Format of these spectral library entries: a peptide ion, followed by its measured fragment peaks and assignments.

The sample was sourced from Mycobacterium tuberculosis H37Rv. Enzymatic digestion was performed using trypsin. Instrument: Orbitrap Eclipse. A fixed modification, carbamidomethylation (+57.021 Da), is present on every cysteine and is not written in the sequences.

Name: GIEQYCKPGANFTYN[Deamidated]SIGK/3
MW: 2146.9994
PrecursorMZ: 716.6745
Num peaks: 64
119.049 6
120.081 16 imm(F)
129.066 15 int GA
129.102 44 y1-H2O
133.043 8 imm(C(cam))
136.076 28 imm(Y)
143.118 100 a2
147.112 6 y1
171.113 27 b2
175.119 6
181.098 14
181.663 13
186.123 8 y2-H2O
199.107 7
204.135 38 y2
240.098 28 int EQ-H2O
258.110 16 int EQ
264.134 6
271.122 10
272.108 11
289.134 26 int CK
300.156 14 b3
317.219 19 y3
318.168 14
324.102 23 int YC
340.163 10 int PGAN
403.163 12
404.251 44 y4
420.190 5
435.136 5
487.237 6
501.269 5 y5-H2O
519.280 42 y5
562.246 6
574.264 5
611.284 6
635.311 15 y12(2+)
664.332 7 y6-H2O
682.343 35 y6
699.357 22 y13(2+)
751.334 7
779.371 15 y14(2+)
783.391 32 y7
813.453 6
860.904 20 y15(2+)
866.372 14
915.938 5 y16-H2O(2+)
916.425 19 y16-NH3(2+)
930.458 15 y8
935.385 5
980.943 11 y17-NH3(2+)
989.452 8 y17(2+)
1004.475 6
1013.416 5
1024.443 6
1030.453 7
1044.490 8 y9
1050.493 9
1114.504 9
1116.571 5
1172.551 9 y11
1251.605 9 y12-H2O
1252.597 9 y12-NH3
1269.614 81 y12
Chance of being right: 0.99

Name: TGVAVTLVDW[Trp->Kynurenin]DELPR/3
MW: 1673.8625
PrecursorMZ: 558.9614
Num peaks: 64
120.081 24
129.103 8 int GV-CO
136.076 23
143.118 12 int VA-CO
146.060 12
157.098 10 int GV
159.077 17 b2
159.092 9 imm(W)
171.114 9 int VA
171.150 20
174.056 23
175.120 29 y1
181.655 20
185.166 14 int LV-CO
187.145 39 int TL-CO
199.145 14
201.125 15 int VT
213.161 9 int LV
215.104 13 int VD
215.140 22 int TL
254.150 11
255.148 19 y2-NH3
258.146 20 b3
270.109 9
272.172 47 y2
288.204 17
306.107 9
311.172 10 b4-H2O
329.184 26 b4
345.107 15
367.238 9
385.257 34 y3
400.257 12 a5
412.222 15
428.255 14 b5
458.780 8
511.291 17 b6-H2O
514.302 55 y4
521.287 22
525.306 33
529.298 11 b6
532.326 10
543.312 10
547.787 12
591.363 13
624.372 30 b7-H2O
629.330 84 y5
642.382 18 b7
650.330 20
664.304 9
712.411 9
735.353 9
754.421 10
779.364 27
819.402 40 y6
825.476 12
916.423 16 y7-H2O
934.432 100 y7
997.519 13
1015.494 12 y8-H2O
1016.477 11 y8-NH3
1033.500 33 y8
1094.570 23
1146.581 9 y9
Chance of being right: 0.90

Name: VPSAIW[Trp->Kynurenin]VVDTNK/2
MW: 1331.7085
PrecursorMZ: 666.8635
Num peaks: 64
110.071 15
129.102 32 y1-H2O
130.086 26 y1-NH3
136.076 48
147.113 31 y1
149.045 18
169.134 26 a2
175.119 17
181.655 23
185.092 17
197.129 17 b2
219.113 50
221.085 19
226.119 16
238.119 20 int PSA-H2O
244.092 17
256.130 38 int PSA
258.146 20
272.171 19
273.160 14
285.010 14
286.124 18
311.172 15
314.117 19
318.182 48
341.019 79
341.219 23
355.071 39
355.200 16 b4
359.029 87
362.204 24 y3
369.215 21 int PSAI
371.139 45
417.250 22
429.090 23
446.263 14
477.231 34 y4
489.242 15
509.773 18
547.310 34
576.303 39 y5
617.329 33 y11(2+)
658.354 21 b6
659.353 22
675.366 32 y6
684.370 40
760.393 17
797.454 21
798.457 29
817.418 100
848.426 19 y7-NH3
865.443 68 y7
905.455 25
916.486 77
976.485 33
978.524 30 y8
1015.555 37
1018.543 23
1049.568 29 y9
1050.557 17
1056.512 15
1136.595 64 y10
1185.547 17
1233.651 16 y11
Chance of being right: 0.90

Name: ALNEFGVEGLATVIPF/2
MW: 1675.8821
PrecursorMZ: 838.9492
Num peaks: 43
119.049 2
119.086 2
120.080 2 imm(F)
147.891 1
157.134 2 a2
159.714 1
166.088 1 y1
173.129 2
176.411 1
181.666 6
183.114 1
217.135 2
244.092 4 int NE
254.149 2 int ATV-H2O
263.139 100 y2
272.163 1 int ATV
299.170 2 b3
311.171 1
357.177 2 int LNE
376.223 2 y3
391.160 2 int NEF
428.218 2 b4
448.180 2
459.225 2
482.268 2
527.288 2
530.261 1
553.297 3
569.018 1
575.281 2 b5
632.310 2 b6
639.365 2
714.348 4 b7-NH3
731.375 3 b7
757.372 2
766.719 2
843.381 2 b8-NH3
917.441 4 b9
1013.504 3 b10-NH3
1030.525 5 b10
1101.545 2 b11
1184.589 4 b12-H2O
1185.608 2
Chance of being right: 0.99